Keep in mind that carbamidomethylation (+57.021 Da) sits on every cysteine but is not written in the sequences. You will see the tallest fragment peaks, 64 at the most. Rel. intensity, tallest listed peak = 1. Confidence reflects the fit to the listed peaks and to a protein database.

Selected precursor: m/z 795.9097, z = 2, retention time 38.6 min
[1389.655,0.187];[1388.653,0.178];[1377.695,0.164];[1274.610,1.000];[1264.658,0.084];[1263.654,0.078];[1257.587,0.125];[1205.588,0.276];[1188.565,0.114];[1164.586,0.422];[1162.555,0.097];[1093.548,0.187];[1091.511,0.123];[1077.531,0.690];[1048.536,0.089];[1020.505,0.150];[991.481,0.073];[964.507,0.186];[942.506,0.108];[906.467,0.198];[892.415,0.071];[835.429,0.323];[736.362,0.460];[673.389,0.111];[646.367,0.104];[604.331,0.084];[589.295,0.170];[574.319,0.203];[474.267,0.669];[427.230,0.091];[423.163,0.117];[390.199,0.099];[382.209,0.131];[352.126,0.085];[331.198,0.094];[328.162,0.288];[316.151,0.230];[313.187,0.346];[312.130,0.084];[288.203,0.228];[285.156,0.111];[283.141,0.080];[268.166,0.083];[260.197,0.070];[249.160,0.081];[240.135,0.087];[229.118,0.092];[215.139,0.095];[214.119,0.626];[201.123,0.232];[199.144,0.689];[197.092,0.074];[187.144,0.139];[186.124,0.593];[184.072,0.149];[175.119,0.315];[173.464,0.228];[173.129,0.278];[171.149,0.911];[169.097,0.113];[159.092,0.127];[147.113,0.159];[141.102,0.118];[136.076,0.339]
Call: NVNVAEYQVGQEIK (confidence 99%)
Calculated monoisotopic mass: 1589.8049 Da; Mass error: -0.1 ppm; Backbone bonds with an ion: 9 of 13; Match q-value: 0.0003
Peak labels:
m/z 214.119: b(2)
m/z 186.124: a(2)
m/z 1164.586: y(10)
m/z 313.187: VNV internal
m/z 136.076: immonium Y
m/z 328.162: b(3)
m/z 574.319: y(5)
m/z 1093.548: y(9)
m/z 964.507: y(8)
m/z 1377.695: y(12)
m/z 147.113: y(1)
m/z 285.156: NVA internal
m/z 673.389: y(6)
m/z 427.230: b(4)
m/z 1264.658: y(11) isotope
m/z 1263.654: y(11)
m/z 197.092: b(2)-NH3
m/z 260.197: y(2)

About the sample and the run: Sample conditions: organism: mouse gut microbiome with Escherichia coli spike-in; material: feces peptides spiked with E. coli peptides; treatment: 13C-labeled E. coli peptide spike-in; dose: 2 atom% 13C. Protease for the digest: trypsin. Tandem mass spectra were obtained on Orbitrap Fusion by means of HCD fragmentation.